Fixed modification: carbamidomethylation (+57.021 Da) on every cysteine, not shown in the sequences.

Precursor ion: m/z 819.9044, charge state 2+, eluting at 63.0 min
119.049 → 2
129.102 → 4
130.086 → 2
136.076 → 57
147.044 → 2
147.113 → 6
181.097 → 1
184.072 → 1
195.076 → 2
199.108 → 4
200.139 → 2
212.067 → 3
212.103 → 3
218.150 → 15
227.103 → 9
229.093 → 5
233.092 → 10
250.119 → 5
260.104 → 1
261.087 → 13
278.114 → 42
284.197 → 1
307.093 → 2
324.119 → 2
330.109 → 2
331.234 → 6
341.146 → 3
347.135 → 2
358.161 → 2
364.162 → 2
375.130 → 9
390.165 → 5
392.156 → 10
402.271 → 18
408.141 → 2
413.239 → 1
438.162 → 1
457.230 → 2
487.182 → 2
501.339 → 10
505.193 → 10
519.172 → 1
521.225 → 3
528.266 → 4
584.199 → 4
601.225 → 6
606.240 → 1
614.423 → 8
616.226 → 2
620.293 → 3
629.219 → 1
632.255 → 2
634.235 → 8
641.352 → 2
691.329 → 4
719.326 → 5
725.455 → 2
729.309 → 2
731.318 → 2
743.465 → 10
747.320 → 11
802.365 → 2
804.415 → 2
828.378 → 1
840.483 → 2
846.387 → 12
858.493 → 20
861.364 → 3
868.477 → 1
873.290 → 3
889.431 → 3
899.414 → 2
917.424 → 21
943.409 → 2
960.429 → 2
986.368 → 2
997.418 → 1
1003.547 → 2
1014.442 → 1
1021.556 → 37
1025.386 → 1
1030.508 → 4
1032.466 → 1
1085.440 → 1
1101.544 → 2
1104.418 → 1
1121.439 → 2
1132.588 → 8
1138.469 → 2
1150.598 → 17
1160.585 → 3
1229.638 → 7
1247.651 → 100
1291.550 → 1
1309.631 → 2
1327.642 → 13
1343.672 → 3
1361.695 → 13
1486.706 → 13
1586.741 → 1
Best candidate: YNNPEYDELVAIAK 99%
Molecular formula: C74H111N17O25
Monoisotopic mass: 1637.7937 Da
Precursor mass error: +0.3 ppm
Explained intensity: 76%
Bonds covered: 12 of 13
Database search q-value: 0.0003
Measured neutral mass: 1637.794 Da
Order not shown by the fragments: Y1-N2
Fragment ions: y_11 1247.651; imm(Y) 136.076; b_2 278.114; y_9 1021.556; y_8 858.493; y_4 402.271; y_10 1150.598; y_2 218.150; y_12 1361.695; b_2-NH3 261.087; internal-PEYDEL 747.320; b_3 392.156; y_5 501.339; internal-PEYD 505.193; y_7 743.465; b_3-NH3 375.130; internal-PE 227.103; internal-PEYDE 634.235; y_6 614.423; y_10-H2O 1132.588; y_11-H2O 1229.638; b_5-NH3 601.225; y_1 147.113; y_3 331.234; internal-NN 229.093; a_2 250.119; internal-PEY 390.165; y_1-H2O 129.102; internal-PE-CO 199.108; internal-NP 212.103; internal-NPE 341.146; internal-YDEL 521.225; y_12-H2O 1343.672; y_1-NH3 130.086; internal-DELV 457.230; a_3 364.162; internal-DEL 358.161; y_7-H2O 725.455; y_2-H2O 200.139; b_9-NH3 1121.439; internal-EYD 408.141; y_8-H2O 840.483; b_9 1138.469; y_9-H2O 1003.547; b_2-H2O 260.104; b_8 1025.386; internal-ELVA 413.239; b_11-NH3 1291.550; internal-LVA 284.197

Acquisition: Proteolysis was carried out with trypsin. Instrument = Orbitrap Exploris 480.